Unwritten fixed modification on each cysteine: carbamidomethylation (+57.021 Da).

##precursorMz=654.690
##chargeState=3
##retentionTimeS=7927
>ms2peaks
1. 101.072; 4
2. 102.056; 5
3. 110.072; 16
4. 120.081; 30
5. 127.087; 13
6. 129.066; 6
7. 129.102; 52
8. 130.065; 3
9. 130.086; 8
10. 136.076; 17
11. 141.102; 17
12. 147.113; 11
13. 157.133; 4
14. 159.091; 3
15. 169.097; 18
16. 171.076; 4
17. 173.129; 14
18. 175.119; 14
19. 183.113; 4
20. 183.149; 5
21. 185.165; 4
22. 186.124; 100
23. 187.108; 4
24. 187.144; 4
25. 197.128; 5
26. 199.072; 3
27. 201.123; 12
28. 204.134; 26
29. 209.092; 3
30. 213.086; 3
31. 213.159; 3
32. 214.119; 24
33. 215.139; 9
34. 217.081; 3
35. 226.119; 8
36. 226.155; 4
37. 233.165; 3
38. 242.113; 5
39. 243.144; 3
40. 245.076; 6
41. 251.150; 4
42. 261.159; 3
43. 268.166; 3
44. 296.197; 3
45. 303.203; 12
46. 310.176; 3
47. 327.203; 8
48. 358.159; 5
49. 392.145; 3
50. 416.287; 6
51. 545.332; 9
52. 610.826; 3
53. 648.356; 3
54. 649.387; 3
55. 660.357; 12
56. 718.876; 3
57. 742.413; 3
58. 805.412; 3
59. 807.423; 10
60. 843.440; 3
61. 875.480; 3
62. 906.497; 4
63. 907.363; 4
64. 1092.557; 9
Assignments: y1 147.113, y2 204.134, y3 303.203, y4 416.287, y5 545.332, y6 660.357, y7 807.423, y8 906.497, y10 1092.557, y11++ 610.826, b2 214.119, b3 327.203, b7 742.413, y1-H2O 129.102, y1-NH3 130.086, y2-NH3 187.108, b3-NH3 310.176, a2 186.124, internal LS-CO 173.129, internal LS-H2O 183.113, internal VL-CO 185.165, internal LT-CO 187.144, internal LT-H2O 197.128, internal LS 201.123, internal VL 213.159, internal LT 215.139, internal N[+0.9840]E-CO 217.081, internal NK 243.144, internal N[+0.9840]E 245.076, internal N[+0.9840]EL 358.159, internal FN[+0.9840]E 392.145, imm(E) 102.056, imm(F) 120.081
Top candidate: NVLSLTNKGEVFN[+0.9840]ELVGK, 0.99
Molecular formula: C87H144N22O29
Share of listed intensity explained: 69%
Order not fixed by the main ion series: N1-V2, S4-N7, G9-E10

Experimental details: Source organism: Homo sapiens. Experimental condition: material: primary fibroblasts; treatment: interleukin 1-beta; extract: cytoplasmic fraction; method: Q Exactive, data-dependent, label-free. Enzymatic digestion was performed using trypsin. The peptide ions were fragmented by HCD.